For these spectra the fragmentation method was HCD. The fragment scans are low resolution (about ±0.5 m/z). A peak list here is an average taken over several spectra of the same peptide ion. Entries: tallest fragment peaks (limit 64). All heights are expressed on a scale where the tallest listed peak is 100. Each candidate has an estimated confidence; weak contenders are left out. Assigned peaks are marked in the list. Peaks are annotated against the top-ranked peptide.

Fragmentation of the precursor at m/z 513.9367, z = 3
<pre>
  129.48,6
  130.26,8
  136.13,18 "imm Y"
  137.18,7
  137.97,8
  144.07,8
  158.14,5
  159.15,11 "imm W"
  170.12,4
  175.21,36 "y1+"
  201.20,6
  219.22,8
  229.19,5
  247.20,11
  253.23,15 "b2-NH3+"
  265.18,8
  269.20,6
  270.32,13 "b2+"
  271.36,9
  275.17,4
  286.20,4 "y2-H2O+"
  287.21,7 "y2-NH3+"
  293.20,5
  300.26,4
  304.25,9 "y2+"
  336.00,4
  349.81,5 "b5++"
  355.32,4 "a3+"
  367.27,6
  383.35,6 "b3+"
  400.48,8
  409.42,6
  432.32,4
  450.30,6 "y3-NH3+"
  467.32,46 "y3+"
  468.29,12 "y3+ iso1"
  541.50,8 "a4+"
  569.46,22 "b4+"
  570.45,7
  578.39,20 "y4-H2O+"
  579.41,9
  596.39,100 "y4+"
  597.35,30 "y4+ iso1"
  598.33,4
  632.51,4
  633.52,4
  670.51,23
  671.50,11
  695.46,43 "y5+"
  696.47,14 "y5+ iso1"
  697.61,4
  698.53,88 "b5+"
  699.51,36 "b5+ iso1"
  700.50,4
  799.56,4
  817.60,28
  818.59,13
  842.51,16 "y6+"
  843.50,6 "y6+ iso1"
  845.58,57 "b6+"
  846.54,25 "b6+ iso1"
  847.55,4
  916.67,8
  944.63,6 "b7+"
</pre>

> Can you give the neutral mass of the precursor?
1538.788 Da, obtained as 3 × (m/z − 1.00728).

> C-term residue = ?
Arginine, i.e. R.

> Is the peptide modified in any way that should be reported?
No reportable modification.

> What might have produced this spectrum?
LRIWEFVEYER (almost certain, 99%)

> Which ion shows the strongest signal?
The peak at m/z 596.39 is y4+: the last 4 residues (EYER), charge 1+.